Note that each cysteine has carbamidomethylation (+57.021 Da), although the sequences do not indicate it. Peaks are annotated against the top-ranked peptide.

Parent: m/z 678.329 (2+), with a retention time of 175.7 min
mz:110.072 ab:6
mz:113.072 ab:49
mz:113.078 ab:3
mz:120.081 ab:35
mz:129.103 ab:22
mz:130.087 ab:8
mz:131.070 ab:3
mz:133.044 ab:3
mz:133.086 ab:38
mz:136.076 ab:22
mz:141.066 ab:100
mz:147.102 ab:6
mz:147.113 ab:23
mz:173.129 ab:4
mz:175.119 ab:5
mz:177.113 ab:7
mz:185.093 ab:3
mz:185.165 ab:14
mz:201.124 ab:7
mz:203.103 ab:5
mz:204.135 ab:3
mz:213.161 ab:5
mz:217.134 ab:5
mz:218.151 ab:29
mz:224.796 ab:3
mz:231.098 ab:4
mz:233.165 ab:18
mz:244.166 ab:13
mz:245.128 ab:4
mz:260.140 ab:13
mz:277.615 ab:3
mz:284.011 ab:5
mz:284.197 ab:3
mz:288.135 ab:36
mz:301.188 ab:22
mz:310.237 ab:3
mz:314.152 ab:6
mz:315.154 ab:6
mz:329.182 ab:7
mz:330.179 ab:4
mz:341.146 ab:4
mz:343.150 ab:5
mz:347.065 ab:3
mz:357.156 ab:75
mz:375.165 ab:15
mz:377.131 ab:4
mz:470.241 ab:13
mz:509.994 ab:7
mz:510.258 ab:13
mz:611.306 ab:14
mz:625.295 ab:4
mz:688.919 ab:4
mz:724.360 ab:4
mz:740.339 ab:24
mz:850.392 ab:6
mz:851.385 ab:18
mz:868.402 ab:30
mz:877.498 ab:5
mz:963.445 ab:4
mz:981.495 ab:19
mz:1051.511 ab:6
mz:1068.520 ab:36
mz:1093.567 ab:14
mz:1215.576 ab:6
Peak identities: 141.066 (b1), 357.156 (b3-H2O), 113.072 (a1), 288.135 (b2), 1068.520 (y9), 120.081 (imm. F), 868.402 (y7), 218.151 (y2), 740.339 (y6), 147.113 (y1), 136.076 (imm. Y), 129.103 (y1-H2O), 981.495 (y8), 851.385 (y7-NH3), 375.165 (b3), 611.306 (y5), 470.241 (b4-H2O), 260.140 (a2), 510.258 (y4), 130.087 (y1-NH3), 329.182 (y3-H2O), 201.124 (y2-NH3), 1215.576 (y10), 850.392 (y7-H2O), 1051.511 (y9-NH3), 203.103 (internal ET-CO), 231.098 (internal ET)
Top hit: (+43.01)-PFSLQETYEAK (very strong, 99%)
Modifications: carbamylation on the N-terminus
Monoisotopic mass: 1354.6405 Da
Stretches of unproven order: Y8-E9

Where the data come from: Sample from Homo sapiens. Sample details: strain: HEK293T; material: cells; method: Q Exactive, data-dependent MS/MS. Enzyme: trypsin. Acquired with HCD fragmentation.